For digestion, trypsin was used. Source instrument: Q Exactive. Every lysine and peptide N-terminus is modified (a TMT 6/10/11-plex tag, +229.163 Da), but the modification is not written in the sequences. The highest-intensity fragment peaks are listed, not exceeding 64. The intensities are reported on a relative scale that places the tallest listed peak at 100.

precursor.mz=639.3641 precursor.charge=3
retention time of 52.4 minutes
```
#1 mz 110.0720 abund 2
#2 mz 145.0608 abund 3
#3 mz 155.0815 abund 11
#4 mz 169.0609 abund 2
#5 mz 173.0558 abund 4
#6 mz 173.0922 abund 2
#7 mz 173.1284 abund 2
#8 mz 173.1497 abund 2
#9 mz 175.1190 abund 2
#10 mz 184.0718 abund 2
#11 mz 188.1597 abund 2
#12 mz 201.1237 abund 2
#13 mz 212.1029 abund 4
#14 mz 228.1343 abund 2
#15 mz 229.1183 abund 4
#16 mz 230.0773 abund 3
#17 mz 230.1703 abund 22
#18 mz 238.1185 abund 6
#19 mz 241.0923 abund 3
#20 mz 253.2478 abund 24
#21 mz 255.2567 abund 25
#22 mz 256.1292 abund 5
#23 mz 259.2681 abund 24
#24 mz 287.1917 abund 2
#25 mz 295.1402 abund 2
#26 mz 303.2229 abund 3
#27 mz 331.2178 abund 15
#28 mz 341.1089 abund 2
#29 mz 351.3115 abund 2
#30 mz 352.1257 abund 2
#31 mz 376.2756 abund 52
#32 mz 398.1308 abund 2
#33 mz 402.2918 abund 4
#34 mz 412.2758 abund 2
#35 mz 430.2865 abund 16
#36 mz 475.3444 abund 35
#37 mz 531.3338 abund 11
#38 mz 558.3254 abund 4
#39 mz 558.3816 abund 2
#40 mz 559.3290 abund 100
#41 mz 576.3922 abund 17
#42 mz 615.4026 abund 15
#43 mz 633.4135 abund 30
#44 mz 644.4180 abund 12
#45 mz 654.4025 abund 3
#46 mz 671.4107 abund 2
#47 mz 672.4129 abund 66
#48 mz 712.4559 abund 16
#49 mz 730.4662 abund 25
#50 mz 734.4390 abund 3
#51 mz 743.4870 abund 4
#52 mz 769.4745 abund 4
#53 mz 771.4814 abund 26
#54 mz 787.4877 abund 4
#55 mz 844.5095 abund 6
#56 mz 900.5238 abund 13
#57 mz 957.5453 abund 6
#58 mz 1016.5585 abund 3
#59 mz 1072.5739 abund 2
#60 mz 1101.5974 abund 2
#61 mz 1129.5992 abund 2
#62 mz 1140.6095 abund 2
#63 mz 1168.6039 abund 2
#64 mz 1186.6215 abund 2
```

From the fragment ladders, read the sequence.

At charge 3+, a precursor m/z of 639.3641 gives a neutral mass of 1915.070 Da.

In the y series, reading runs from the C-terminus and begins at water plus a proton (19.018):
y1 376.2756: +357.2578 = K(+229.16)
y2 475.3444: +99.0688 = V
y3 576.3922: +101.0478 = T
y4 633.4135: +57.0213 = G
y5 730.4662: +97.0527 = P
y6 787.4877: +57.0215 = G
y7 844.5095: +57.0218 = G
y9 1016.5585: +172.0490 = a mass that would fit D + G
Intact peptide (MH+) less the final y ion: 899.52 = an unread stretch

The b ions, taken from the N-terminus, build up from a proton (1.007):
b1 331.2178: +330.2105 = T with the terminal +229.16
b2 430.2865: +99.0687 = V
b3 559.3290: +129.0425 = E
b4 672.4129: +113.0839 = L/I
b5 771.4814: +99.0685 = V
b6 900.5238: +129.0424 = E
b7 957.5453: +57.0215 = G
b8 1072.5739: +115.0286 = perhaps D
b9 1129.5992: +57.0253 = G
b10 1186.6215: +57.0223 = G

These singly charged ions give only part of the sequence: TVELVEG<gap 115.0286>GGPGTVK. L = Leu or Ile.

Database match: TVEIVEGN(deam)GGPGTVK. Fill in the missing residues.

- N(deam): calculated 115.027, observed 115.0286
The whole peptide comes to 1915.067 Da, against 1915.070 measured.

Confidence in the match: 99%
Peaks accounted for: 145.0608 int(GN(deam)-28), 155.0815 int(GP), 173.0558 int(GN(deam)), 173.1284 int(TV-28), 201.1237 int(TV), 212.1029 int(GGP), 229.1183 int(VE), 230.0773 int(GN(deam)G), 230.1703 tag ion, 238.1185 int(PGT-18), 256.1292 int(PGT), 303.2229 a1, 331.2178 b1, 376.2756 y1, 402.2918 a2, 412.2758 b2-18, 430.2865 b2, 475.3444 y2, 531.3338 a3, 558.3816 y3-18, 559.3290 b3, 576.3922 y3, 615.4026 y4-18, 633.4135 y4, 644.4180 a4, 654.4025 b4-18, 672.4129 b4, 712.4559 y5-18, 730.4662 y5, 743.4870 a5, 769.4745 y6-18, 771.4814 b5, 787.4877 y6, 844.5095 y7, 900.5238 b6, 957.5453 b7, 1016.5585 y9, 1072.5739 b8, 1101.5974 a9, 1129.5992 b9, 1168.6039 b10-18, 1186.6215 b10